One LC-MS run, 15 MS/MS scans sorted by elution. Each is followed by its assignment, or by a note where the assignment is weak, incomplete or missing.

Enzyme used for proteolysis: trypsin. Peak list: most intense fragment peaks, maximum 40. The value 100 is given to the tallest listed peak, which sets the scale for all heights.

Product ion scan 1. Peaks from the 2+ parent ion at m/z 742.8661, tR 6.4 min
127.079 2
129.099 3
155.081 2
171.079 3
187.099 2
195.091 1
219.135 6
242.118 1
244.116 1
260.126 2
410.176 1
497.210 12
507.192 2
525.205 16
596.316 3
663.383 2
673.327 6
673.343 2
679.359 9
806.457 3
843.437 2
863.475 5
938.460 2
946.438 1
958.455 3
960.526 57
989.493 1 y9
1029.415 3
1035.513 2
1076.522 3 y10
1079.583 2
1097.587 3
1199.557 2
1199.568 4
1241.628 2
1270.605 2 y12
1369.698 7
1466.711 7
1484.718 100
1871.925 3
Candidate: TIGHSVTSPDDTVR (0.60) or something else (0.40)
Neutral mass: 1483.718 Da

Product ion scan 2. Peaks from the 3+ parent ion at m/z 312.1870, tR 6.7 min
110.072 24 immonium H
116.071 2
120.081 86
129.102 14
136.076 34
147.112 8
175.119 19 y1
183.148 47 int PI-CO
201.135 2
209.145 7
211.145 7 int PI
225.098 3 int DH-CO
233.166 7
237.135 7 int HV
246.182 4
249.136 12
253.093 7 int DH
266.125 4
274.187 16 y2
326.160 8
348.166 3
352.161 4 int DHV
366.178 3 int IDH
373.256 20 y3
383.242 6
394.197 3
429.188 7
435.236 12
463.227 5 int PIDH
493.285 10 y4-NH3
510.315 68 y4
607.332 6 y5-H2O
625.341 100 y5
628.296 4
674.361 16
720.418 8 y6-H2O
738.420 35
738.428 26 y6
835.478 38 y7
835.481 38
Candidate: VPIDHVVR (0.99)
Mods: none
Formula: C42H71N13O11
Matched intensity: 57%
Neutral mass: 933.539 Da
Stretches of unproven order: none

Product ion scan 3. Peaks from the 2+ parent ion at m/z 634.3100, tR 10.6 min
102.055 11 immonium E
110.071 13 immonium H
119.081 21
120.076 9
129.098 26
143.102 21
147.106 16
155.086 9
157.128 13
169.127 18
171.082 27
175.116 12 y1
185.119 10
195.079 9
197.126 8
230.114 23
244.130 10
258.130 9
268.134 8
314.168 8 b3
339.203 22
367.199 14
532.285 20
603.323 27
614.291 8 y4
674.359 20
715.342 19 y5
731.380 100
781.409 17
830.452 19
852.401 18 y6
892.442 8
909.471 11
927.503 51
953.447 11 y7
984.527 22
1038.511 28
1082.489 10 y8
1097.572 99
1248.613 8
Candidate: ALETHTYFER as its M+1 isotope (0.90)
Mods: none
Formula: C57H83N15O18
Matched intensity: 14%
Neutral mass: 1266.605 Da (M+1 peak)
Stretches of unproven order: A1-L2, Y7-E9

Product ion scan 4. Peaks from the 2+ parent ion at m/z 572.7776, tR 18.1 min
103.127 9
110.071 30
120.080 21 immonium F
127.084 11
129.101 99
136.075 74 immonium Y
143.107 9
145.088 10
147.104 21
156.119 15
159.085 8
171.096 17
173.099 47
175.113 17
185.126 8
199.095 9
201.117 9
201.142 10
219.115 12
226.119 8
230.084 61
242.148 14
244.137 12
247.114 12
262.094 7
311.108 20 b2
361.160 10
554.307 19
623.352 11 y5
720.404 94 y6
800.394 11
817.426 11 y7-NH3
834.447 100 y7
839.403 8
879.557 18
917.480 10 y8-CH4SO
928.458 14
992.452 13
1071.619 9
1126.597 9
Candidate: YM[Oxidation]NPSFITR (0.90)
Mods: oxidation on M2
Formula: C51H77N13O15S
Matched intensity: 38%
Neutral mass: 1143.541 Da
Stretches of unproven order: Y1-M2, S5-R9

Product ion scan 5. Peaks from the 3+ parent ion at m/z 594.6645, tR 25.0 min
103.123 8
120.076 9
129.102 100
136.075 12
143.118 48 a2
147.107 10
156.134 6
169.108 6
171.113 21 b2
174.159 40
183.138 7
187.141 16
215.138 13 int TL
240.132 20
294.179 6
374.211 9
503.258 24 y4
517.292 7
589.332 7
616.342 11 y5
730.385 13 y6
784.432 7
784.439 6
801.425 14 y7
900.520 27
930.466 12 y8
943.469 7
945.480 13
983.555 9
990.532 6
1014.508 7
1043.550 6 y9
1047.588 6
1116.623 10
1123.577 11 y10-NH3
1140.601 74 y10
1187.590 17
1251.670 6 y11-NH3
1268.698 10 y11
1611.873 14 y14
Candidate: AVTLEKPIEANIEQAR (0.99)
Mods: none
Formula: C77H132N22O26
Matched intensity: 42%
Neutral mass: 1780.972 Da
Stretches of unproven order: A1-V2, T3-E5, E13-R16

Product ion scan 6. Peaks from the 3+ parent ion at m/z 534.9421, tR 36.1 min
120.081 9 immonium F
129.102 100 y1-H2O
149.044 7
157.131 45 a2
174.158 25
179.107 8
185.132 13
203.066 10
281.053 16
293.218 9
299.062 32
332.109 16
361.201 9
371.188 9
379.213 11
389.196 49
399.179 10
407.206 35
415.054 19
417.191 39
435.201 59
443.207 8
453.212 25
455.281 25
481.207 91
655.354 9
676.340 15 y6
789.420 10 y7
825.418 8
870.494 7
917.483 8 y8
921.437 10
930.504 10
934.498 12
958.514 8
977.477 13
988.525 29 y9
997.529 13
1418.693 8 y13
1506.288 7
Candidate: ALSDEVAQIHAFSSK (0.90)
Mods: none
Formula: C70H111N19O24
Matched intensity: 26%
Neutral mass: 1601.804 Da
Stretches of unproven order: A1-L2, S3-V6, H10-K15

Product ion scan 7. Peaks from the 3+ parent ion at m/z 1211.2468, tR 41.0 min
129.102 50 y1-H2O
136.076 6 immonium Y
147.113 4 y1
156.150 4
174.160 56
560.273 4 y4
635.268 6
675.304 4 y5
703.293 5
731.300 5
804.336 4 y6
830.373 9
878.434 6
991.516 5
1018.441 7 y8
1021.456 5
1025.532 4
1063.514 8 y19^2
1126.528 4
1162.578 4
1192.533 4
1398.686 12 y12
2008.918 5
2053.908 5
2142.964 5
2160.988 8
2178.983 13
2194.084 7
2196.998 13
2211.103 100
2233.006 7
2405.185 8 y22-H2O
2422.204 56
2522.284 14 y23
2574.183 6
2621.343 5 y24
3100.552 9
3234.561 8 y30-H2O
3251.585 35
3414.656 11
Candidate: TDYPGSENM[Oxidation]VVPTVVQGNSNKPIAVVDEDSYYK (0.90)
Mods: oxidation on M9
Formula: C158H243N39O57S
Matched intensity: 25%
Neutral mass: 3630.719 Da
Stretches of unproven order: T1-M9, V11-V14, V15-K21, P22-V25, V26-D27, S30-Y32

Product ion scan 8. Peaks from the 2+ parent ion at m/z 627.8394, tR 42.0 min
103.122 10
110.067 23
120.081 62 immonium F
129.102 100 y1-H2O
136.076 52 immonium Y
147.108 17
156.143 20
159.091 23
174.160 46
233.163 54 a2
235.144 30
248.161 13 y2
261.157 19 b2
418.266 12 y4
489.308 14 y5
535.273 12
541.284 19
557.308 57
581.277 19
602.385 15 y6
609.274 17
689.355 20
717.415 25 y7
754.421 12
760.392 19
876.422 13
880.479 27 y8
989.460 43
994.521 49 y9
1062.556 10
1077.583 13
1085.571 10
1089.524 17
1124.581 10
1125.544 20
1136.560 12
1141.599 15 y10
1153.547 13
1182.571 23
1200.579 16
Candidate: IFNYDIAAVTK (0.99)
Mods: none
Formula: C59H91N13O17
Matched intensity: 46%
Neutral mass: 1253.664 Da
Stretches of unproven order: A8-V9, T10-K11

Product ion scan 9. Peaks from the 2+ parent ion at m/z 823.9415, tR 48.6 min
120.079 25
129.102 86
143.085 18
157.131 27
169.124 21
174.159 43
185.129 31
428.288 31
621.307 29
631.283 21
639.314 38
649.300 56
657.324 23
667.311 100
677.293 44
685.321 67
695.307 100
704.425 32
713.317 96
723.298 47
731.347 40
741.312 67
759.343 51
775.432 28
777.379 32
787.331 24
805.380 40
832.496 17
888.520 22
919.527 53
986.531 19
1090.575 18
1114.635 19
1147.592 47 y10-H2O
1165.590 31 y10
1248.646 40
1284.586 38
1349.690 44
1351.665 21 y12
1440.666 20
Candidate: VPVSVSYEQLAEAVR (0.60) or something else (0.40)
Neutral mass: 1645.868 Da

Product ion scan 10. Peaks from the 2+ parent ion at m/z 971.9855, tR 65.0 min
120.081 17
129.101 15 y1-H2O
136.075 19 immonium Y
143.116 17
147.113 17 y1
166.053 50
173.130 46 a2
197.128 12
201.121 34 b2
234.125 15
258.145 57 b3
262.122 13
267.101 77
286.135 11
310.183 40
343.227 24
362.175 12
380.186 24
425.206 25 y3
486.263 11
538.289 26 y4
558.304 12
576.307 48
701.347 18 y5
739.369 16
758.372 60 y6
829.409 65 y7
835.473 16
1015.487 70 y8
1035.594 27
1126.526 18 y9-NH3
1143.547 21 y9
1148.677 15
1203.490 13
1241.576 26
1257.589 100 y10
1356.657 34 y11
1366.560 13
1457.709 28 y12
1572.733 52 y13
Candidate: SLGIDTVNQWAGYLDYK (0.99)
Mods: none
Formula: C89H131N21O28
Matched intensity: 58%
Neutral mass: 1941.956 Da
Stretches of unproven order: S1-L2, D15-Y16

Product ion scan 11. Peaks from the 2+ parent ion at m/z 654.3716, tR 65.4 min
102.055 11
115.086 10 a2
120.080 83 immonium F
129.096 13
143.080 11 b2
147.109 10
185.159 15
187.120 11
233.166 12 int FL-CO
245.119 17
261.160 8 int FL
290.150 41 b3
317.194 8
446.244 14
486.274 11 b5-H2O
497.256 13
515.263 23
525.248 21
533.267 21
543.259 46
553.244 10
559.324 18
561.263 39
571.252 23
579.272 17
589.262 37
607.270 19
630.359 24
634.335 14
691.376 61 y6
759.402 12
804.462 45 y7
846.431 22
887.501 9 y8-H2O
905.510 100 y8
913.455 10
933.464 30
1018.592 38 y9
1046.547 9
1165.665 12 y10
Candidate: AAFLTLGTSWLK (0.90)
Mods: none
Formula: C63H98N14O16
Matched intensity: 47%
Neutral mass: 1306.729 Da
Stretches of unproven order: G7-K12

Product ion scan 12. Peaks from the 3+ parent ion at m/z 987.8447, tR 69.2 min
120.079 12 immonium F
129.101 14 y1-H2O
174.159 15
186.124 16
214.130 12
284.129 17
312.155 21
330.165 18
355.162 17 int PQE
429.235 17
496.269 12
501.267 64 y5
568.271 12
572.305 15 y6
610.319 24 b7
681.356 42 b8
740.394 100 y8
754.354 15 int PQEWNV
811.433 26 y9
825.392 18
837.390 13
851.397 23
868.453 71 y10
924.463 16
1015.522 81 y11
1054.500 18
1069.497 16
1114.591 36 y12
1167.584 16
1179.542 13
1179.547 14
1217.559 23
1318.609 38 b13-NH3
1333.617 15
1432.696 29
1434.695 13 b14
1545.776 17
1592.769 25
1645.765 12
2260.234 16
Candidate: AALPEGAAPQEWNVTAQLVFGAPAAPAGEK (0.90)
Mods: none
Formula: C134H205N35O41
Matched intensity: 57%
Neutral mass: 2960.512 Da
Stretches of unproven order: A1-A7, P9-V14, T15-L18, P23-A24, P26-K30

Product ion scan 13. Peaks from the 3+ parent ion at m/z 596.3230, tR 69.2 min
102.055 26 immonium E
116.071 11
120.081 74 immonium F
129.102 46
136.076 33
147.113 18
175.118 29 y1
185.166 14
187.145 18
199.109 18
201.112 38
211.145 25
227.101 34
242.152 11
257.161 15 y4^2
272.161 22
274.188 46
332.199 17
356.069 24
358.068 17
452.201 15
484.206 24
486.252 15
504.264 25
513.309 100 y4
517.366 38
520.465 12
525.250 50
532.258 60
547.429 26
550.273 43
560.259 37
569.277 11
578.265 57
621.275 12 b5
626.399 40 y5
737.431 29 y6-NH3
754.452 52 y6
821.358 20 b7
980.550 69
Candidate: FMDQVAEVIQLPLQR (0.90)
Mods: none
Formula: C80H131N21O23S
Matched intensity: 31%
Neutral mass: 1785.947 Da
Stretches of unproven order: F1-V5, A6-E7, V8-I9, P12-Q14

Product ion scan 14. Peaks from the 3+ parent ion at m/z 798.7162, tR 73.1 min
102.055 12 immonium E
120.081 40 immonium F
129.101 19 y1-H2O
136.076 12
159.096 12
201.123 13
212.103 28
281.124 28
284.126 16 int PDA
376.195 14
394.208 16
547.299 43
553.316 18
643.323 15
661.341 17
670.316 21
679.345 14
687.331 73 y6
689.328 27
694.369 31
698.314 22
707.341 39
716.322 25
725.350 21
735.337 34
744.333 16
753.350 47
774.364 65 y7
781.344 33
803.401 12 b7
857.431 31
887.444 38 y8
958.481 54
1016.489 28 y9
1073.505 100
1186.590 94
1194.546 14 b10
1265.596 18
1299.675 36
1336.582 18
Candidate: FLEGQDLFEDALEISPDAEQK (0.90)
Mods: none
Formula: C106H160N24O39
Matched intensity: 26%
Neutral mass: 2393.127 Da
Stretches of unproven order: F1-L7, F8-D10, A11-L12, P16-K21

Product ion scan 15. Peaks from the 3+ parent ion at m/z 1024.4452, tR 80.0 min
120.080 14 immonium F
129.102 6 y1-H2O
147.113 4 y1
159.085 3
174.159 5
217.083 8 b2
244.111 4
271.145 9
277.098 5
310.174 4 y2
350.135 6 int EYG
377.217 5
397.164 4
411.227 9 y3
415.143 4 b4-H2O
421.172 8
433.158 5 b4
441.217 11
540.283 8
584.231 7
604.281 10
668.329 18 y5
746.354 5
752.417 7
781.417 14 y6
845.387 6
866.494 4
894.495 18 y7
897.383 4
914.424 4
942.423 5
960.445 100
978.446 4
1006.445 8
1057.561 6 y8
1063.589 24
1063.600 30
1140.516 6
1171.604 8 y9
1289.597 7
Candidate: TDSEYGFFDTAFENEM[Oxidation]NYLIEQTYK (0.90)
Mods: oxidation on M16
Formula: C138H191N29O49S
Matched intensity: 30%
Neutral mass: 3070.314 Da
Stretches of unproven order: T1-D2, S3-E4, Y5-M16, E21-Q22